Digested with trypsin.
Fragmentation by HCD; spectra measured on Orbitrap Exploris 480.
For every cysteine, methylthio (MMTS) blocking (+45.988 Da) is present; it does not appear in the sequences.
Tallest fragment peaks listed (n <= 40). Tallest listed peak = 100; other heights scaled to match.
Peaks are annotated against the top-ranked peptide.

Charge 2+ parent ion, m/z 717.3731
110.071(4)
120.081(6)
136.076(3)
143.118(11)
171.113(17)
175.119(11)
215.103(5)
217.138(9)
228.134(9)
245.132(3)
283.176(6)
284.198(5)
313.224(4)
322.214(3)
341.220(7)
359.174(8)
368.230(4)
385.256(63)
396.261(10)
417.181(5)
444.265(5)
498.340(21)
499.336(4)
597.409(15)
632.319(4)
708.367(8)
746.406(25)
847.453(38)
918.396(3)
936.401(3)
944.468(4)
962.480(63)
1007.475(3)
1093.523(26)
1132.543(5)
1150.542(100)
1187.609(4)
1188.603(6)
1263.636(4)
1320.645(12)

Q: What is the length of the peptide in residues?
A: Length: 13 residues.

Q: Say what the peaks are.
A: y1 +R (175.119), y3 +PL (385.256), y4 +I (498.340), y5 +V (597.409), y6 +C (746.406), y7 +T (847.453), y8 +D (962.480), y9 +M (1093.523), y10 +G (1150.542), y11 +I (1263.636), y11²⁺ (632.319), y12 +G (1320.645), b2 +LG (171.113), b3 +I (284.198), b4 +G (341.220), b9 (936.401), y3-NH3 (368.230), y8-H2O (944.468), b9-H2O (918.396), a2 (143.118), a4 (313.224), precursor-H2O²⁺ (708.367), int GIG (228.134), int GIGM (359.174), int IGMD (417.181)

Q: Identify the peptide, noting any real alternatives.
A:
- LGIGMDTCVIPLR (prob. 99%)

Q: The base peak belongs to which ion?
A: The peak at m/z 1150.542 belongs to y10, i.e. the last 10 residues (GMDTCVIPLR), charge 1+.

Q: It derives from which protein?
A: Selenide, water dikinase 1 (Sephs1, A6JLZ9), residues 64 to 76.